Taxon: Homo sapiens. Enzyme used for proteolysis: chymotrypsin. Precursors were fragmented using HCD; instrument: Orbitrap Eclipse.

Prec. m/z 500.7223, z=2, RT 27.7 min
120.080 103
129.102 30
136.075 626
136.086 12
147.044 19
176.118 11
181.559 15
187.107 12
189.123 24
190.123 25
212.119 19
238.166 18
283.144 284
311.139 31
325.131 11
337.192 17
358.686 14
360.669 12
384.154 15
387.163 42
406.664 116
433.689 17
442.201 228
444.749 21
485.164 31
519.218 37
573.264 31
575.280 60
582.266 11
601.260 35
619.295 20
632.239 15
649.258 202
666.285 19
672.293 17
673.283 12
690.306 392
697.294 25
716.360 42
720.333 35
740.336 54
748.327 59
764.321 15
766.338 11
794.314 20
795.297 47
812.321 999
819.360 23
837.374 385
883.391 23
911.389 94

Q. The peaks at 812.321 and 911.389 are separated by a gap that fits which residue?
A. The gap is 99.068, which matches valine (V), residue mass 99.068.

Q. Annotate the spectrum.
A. 189.123 is y2+ +VA, 575.280 is y5+ +RDD, 690.306 is y6+ +D, 837.374 is y7+ +F, 311.139 is b2+ +YF, 582.266 is b4+ +DR, 697.294 is b5+ +D, 812.321 is b6+ +D, 406.664 is b6++, 911.389 is b7+ +V, 672.293 is y6-H2O+, 673.283 is y6-NH3+, 819.360 is y7-H2O+, 794.314 is b6-H2O+, 795.297 is b6-NH3+, 283.144 is a2+, 883.391 is a7+, 387.163 is internal DRD, 120.080 is imm(F), 136.075 is imm(Y)

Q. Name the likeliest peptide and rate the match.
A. YFDRDDVA
Match confidence: high, 99%
Next best: none

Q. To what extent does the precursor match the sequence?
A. Taking 500.7222 as the calculated m/z, the error equals +0.3 ppm.

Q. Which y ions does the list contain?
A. y2, y5, y6 and y7.

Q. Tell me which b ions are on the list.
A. b2, b4, b5, b6 and b7.

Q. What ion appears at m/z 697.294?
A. The peak at m/z 697.294 is b5+: the first 5 residues (YFDRD), charge 1+.